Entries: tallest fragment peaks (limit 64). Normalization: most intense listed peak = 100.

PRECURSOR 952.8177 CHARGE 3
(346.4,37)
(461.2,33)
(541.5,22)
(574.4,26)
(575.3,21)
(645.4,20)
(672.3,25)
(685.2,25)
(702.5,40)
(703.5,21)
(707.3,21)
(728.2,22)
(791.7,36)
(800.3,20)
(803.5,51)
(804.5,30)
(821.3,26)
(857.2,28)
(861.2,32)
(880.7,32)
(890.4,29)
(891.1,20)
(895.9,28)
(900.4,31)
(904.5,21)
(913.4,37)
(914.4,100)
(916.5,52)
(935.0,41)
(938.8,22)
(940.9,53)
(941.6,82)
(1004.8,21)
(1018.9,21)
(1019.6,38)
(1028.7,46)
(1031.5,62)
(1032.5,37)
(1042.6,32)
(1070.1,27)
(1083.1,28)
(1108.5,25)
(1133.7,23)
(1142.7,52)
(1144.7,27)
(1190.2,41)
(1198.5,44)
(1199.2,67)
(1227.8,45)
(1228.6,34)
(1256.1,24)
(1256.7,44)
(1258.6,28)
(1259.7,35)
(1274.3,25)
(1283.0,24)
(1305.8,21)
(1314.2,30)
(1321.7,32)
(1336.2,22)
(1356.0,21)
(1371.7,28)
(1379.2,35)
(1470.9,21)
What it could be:
1. VDGGGNTDTLKLAGADLNLDLTQIDNGR - 90%
Modified residues: none
Calculated monoisotopic mass: 2855.4261 Da
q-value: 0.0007
Precursor neutral mass: 2855.431 Da
Assigned peaks:
(346.4,37) [y_3]
(461.2,33) [y_4]
(541.5,22) [unassigned]
(574.4,26) [y_5]
(575.3,21) [unassigned]
(645.4,20) [unassigned]
(672.3,25) [unassigned]
(685.2,25) [unassigned]
(702.5,40) [y_6]
(703.5,21) [y_6 iso1]
(707.3,21) [unassigned]
(728.2,22) [unassigned]
(791.7,36) [unassigned]
(800.3,20) [b_17²⁺ or b_9-NH3]
(803.5,51) [y_7]
(804.5,30) [y_7 iso1]
(821.3,26) [unassigned]
(857.2,28) [b_18²⁺]
(861.2,32) [unassigned]
(880.7,32) [unassigned]
(890.4,29) [unassigned]
(891.1,20) [y_17-H2O²⁺]
(895.9,28) [unassigned]
(900.4,31) [y_17²⁺]
(904.5,21) [b_19-H2O²⁺]
(913.4,37) [b_19²⁺ or b_10-NH3]
(914.4,100) [unassigned]
(916.5,52) [y_8]
(935.0,41) [unassigned]
(938.8,22) [unassigned]
(940.9,53) [unassigned]
(941.6,82) [unassigned]
(1004.8,21) [unassigned]
(1018.9,21) [unassigned]
(1019.6,38) [unassigned]
(1028.7,46) [unassigned]
(1031.5,62) [y_9]
(1032.5,37) [y_9 iso1]
(1042.6,32) [unassigned]
(1070.1,27) [unassigned]
(1083.1,28) [unassigned]
(1108.5,25) [unassigned]
(1133.7,23) [unassigned]
(1142.7,52) [unassigned]
(1144.7,27) [y_10]
(1190.2,41) [unassigned]
(1198.5,44) [b_24²⁺]
(1199.2,67) [unassigned]
(1227.8,45) [unassigned]
(1228.6,34) [unassigned]
(1256.1,24) [unassigned]
(1256.7,44) [unassigned]
(1258.6,28) [y_11]
(1259.7,35) [unassigned]
(1274.3,25) [unassigned]
(1283.0,24) [unassigned]
(1305.8,21) [unassigned]
(1314.2,30) [unassigned]
(1321.7,32) [y_26²⁺]
(1336.2,22) [unassigned]
(1356.0,21) [unassigned]
(1371.7,28) [y_12]
(1379.2,35) [y_27²⁺]
(1470.9,21) [unassigned]

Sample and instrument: Organisms in this study: Bathymodiolus thermophilus and Bathymodiolus azoricus. Sample details: material: gill tissue. The digesting enzyme was trypsin. Fragment masses are of low resolution, good to about 0.5 m/z.